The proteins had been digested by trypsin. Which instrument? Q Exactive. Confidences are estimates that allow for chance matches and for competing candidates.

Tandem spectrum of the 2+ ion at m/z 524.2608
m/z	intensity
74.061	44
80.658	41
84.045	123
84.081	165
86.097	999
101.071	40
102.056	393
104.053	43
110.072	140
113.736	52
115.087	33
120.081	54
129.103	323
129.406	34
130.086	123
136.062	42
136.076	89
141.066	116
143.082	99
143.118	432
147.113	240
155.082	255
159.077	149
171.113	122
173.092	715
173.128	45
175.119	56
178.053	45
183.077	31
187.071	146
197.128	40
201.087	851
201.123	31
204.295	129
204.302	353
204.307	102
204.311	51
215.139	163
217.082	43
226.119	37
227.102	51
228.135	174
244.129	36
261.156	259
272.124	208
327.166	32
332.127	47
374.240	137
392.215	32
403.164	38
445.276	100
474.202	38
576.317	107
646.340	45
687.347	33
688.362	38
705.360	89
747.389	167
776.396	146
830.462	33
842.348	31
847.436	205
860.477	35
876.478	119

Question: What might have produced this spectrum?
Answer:
1. AEAAEMALNK	0.99

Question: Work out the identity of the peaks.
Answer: imm. E-H2O (84.045); imm. K-NH3 (84.081); imm. L/I (86.097); imm. E (102.056); imm. M (104.053); internal AA-CO (115.087); y1-H2O (129.103); y1-NH3 (130.086); internal AA (143.082); y1 (147.113); a2 (173.092); b2-H2O (183.077); b2 (201.087); internal LN (228.135); a3 (244.129); y2 (261.156); b3 (272.124); internal AEM (332.127); y3 (374.240); internal AAEM (403.164); y4 (445.276); y5 (576.317); y6-H2O (687.347); y6 (705.360); y7 (776.396); y8 (847.436)

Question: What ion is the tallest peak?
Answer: Ion imm. L/I is the peak at m/z 86.097: the immonium ion of leucine or isoleucine.

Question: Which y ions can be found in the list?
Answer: y1, y2, y3, y4, y5, y6, y7 and y8.